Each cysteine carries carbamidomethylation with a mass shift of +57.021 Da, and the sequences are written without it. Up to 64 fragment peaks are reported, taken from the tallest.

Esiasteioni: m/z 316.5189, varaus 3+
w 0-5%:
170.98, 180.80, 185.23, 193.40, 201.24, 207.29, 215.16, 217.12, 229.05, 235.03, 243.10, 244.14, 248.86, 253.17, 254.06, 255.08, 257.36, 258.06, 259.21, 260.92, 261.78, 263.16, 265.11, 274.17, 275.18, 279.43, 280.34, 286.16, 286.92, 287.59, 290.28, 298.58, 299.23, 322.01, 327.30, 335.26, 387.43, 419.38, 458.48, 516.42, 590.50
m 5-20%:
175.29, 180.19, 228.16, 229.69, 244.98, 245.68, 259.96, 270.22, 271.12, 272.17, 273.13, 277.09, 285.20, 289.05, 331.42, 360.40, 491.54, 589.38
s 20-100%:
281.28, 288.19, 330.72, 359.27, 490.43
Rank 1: ARFDVALR
Confidence: near certain
Modified residues: none; Molecular formula: C42H70N14O11; Calculated monoisotopic mass: 946.5348 Da; Precursor error: +0.0 ppm; Intensity explained: 47%; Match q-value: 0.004; Precursor neutral mass: 946.535 Da
Peaks accounted for:
* 359.27 = y(3)
* 288.19 = y(2)
* 330.72 = b(6)++
* 490.43 = b(4)
* 180.19 = y(3)++
* 245.68 = b(4)++
* 589.38 = b(5)
* 270.22 = y(2)-H2O
* 360.40 = y(3) 13C
* 229.69 = y(4)++
* 228.16 = b(2)
* 175.29 = y(1)
* 491.54 = b(4) 13C
* 590.50 = b(5) 13C

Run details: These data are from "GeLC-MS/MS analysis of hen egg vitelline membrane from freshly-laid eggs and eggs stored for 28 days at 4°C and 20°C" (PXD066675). This sample is of Gallus gallus origin. The study asks how the proteome of the hen egg vitelline membrane changes during 28 days of egg storage at 4 °C and at 20 °C. Membranes from freshly laid eggs and from stored eggs were pooled (six pools of four eggs per condition) and analysed by label-free GeLC-MS/MS in technical triplicate. Experimental condition: strain: Lohmann Tradition laying hens; material: egg vitelline membrane; time: 0 days (freshly laid); treatment: none (freshly laid). Digestion enzyme: trypsin. The data come from LTQ Orbitrap Velos. Fragment tolerance: 0.5 m/z.